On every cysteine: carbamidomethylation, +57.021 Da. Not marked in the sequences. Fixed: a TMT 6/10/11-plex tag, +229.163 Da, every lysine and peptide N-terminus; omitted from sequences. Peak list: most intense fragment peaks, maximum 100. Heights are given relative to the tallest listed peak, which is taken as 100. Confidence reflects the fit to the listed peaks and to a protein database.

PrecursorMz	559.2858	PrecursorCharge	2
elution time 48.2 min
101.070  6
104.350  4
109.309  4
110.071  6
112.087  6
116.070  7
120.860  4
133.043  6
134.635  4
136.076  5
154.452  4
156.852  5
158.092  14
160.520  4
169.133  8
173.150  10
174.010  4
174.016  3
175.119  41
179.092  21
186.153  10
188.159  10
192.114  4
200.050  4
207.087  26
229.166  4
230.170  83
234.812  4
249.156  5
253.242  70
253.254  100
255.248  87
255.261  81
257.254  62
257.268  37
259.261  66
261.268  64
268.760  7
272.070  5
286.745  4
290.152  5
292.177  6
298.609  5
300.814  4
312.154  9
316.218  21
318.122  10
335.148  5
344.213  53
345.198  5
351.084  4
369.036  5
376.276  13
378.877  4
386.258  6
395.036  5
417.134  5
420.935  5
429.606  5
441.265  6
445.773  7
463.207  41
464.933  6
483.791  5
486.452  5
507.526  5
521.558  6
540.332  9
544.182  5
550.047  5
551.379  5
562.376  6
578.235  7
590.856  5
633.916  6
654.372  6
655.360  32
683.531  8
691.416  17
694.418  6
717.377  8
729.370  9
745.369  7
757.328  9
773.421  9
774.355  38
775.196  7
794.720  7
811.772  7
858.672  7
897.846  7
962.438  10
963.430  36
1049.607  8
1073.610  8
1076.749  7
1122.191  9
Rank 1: NPVDQCR (prob. 0.99)
Modifications: only the fixed ones; Molecular formula: C42[13C]4H77N14[15N]O15S; Calculated monoisotopic mass: 1116.5549 Da; Bond coverage: 6 of 6; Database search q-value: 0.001; Stretches of unproven order: none
Peak labels: 101.070: imm Q, 112.087: imm R-NH3, 133.043: imm C(cam), 158.092: y1-NH3, 175.119: y1, 230.170: intact tag, 316.218: a1, 318.122: y2-NH3, 335.148: y2, 344.213: b1, 441.265: b2, 463.207: y3, 540.332: b3, 578.235: y4, 655.360: b4, 757.328: y6-NH3, 774.355: y6

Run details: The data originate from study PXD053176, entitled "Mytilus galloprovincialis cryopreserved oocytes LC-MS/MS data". Taxonomy: Mytilus galloprovincialis. Recorded for this sample: material: oocytes; multiplexed conditions: seawater control, DMSO 1.5 M, ethylene glycol 1.5 M, each cryoprotectant with flash freezing or monitored slow freezing; fraction: 2. The enzyme used for digestion was trypsin. The spectra were recorded on LTQ Orbitrap Elite.